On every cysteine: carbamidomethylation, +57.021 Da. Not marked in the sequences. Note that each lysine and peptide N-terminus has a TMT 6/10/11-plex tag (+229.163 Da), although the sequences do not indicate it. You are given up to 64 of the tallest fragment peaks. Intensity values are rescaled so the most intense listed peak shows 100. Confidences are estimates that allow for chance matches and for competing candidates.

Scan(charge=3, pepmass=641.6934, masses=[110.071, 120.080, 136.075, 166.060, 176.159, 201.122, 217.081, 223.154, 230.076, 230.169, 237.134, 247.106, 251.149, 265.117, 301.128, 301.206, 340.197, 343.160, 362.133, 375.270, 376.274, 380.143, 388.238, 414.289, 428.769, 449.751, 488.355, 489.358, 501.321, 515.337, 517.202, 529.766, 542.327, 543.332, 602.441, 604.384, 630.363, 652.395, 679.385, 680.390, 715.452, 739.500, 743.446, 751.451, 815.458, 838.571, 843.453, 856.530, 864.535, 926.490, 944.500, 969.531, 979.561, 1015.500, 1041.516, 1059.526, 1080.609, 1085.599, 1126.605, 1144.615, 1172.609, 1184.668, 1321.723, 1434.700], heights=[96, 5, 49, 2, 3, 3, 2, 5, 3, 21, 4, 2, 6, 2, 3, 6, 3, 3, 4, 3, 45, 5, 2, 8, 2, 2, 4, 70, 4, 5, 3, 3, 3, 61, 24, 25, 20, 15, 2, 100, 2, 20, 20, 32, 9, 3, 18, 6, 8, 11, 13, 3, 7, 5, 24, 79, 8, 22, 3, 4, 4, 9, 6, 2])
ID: ALEHYTDIFDIK
Assignment confidence: confident
Mass error: +1.5 ppm | Explained intensity: 79% | Bonds covered: 11 of 11 | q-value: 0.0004 | Source protein: Clathrin heavy chain (NEMVEDRAFT_v1g163153, A7RVC0) | Protein positions: 627-638 | Taxon: Nematostella vectensis | Measured neutral mass: 1922.058 Da
Matched peaks: 110.071 Imm-H; 120.080 Imm-F; 136.075 Imm-Y; 217.081 TD internal; 230.169 cleaved tag; 247.106 YT-H2O internal; 265.117 YT internal; 301.128 HY internal; 301.206 b1; 362.133 YTD-H2O internal; 376.274 y1; 380.143 YTD internal; 414.289 b2; 489.358 y2; 515.337 a3; 517.202 HYTD internal; 543.332 b3; 604.384 y3; 652.395 a4; 680.390 b4; 751.451 y4; 815.458 a5; 843.453 b5; 864.535 y5; 926.490 b6-H2O; 944.500 b6; 979.561 y6; 1041.516 b7-H2O; 1059.526 b7; 1080.609 y7; 1144.615 a8; 1172.609 b8; 1434.700 b10

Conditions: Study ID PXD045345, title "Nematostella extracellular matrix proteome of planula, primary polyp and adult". Taxonomy: Nematostella vectensis. Protease used: trypsin. Instrument of acquisition: Q Exactive.